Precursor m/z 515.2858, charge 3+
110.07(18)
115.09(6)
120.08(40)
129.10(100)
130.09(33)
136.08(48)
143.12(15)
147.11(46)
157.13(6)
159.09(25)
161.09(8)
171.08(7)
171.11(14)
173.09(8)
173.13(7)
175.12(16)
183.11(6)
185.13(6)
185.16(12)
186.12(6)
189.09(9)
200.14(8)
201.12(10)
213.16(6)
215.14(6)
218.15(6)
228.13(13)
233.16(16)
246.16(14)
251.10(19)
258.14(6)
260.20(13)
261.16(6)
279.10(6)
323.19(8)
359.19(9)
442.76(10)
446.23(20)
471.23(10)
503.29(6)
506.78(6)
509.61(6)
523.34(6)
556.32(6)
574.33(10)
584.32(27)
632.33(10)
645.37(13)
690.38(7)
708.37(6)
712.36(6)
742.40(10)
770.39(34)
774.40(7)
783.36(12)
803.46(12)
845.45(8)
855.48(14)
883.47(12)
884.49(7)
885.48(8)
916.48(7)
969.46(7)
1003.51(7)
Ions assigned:
y1 +R	175.12
y2 +A	246.16
y4 +AE	446.23
y5 +K	574.33
y6 +A	645.37
y6 2+	323.19
y7 +E	774.40
y8 +A	845.45
y9 +A	916.48
y10 +S	1003.51
y14 2+	708.37
b2 +KG	186.12
y5-H2O	556.32
p-NH3 3+	509.61
Peptide candidates:
1. KGLELSAAEAKAEAR [99%]
Modified residues: none
Elemental formula: C65H114N20O23
Calculated mass: 1542.8366 Da
Precursor mass error: -0.6 ppm
Matched intensity: 15%
Neutral mass: 1542.836 Da
Residues the ladder does not order: L3-L5, A12-E13

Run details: Conditions of this sample: organism: Homo sapiens; material: dental calculus (archaeological). The digest was prepared with trypsin. Instrument: Q Exactive Plus, HCD.